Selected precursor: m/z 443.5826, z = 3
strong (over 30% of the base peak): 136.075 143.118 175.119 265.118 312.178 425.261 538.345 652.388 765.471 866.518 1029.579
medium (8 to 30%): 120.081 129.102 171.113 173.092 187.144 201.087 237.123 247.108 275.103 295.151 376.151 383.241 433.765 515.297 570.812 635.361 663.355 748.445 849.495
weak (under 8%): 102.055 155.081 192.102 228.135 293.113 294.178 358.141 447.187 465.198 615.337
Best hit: VAEYTLNLLHR (very high, 99%)
Elemental formula: C60H97N17O17
Calculated mass: 1327.7248 Da
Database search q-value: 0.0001
Measured neutral mass: 1327.726 Da
Residues the ladder does not order: none
Explained peaks:
m/z 102.055: imm E
m/z 136.075: imm Y
m/z 143.118: a2
m/z 171.113: b2
m/z 173.092: internal-AE-CO
m/z 175.119: y1
m/z 201.087: internal-AE
m/z 228.135: internal-LN
m/z 237.123: internal-YT-CO
m/z 247.108: internal-YT-H2O
m/z 265.118: internal-YT
m/z 275.103: internal-EY-H2O
m/z 293.113: internal-EY
m/z 295.151: y2-NH3
m/z 312.178: y2
m/z 383.241: y6^2
m/z 425.261: y3
m/z 433.765: y7^2
m/z 465.198: internal-AEYT
m/z 515.297: y8^2
m/z 538.345: y4
m/z 570.812: y9-H2O^2
m/z 615.337: y10^2
m/z 635.361: y5-NH3
m/z 652.388: y5
m/z 748.445: y6-NH3
m/z 765.471: y6
m/z 849.495: y7-NH3
m/z 866.518: y7
m/z 1029.579: y8

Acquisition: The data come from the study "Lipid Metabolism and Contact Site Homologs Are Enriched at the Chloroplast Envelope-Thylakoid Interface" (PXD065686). Material from Lathyrus oleraceus was analysed. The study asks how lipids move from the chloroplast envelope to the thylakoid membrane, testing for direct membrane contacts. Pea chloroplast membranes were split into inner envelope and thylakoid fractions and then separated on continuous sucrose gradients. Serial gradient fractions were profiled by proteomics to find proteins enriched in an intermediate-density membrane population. Sample details: material: chloroplast membrane fraction; extract: sucrose gradient membrane fraction, in-gel tryptic digest. The peptides come from proteins digested with trypsin. MS instrument: Orbitrap Eclipse.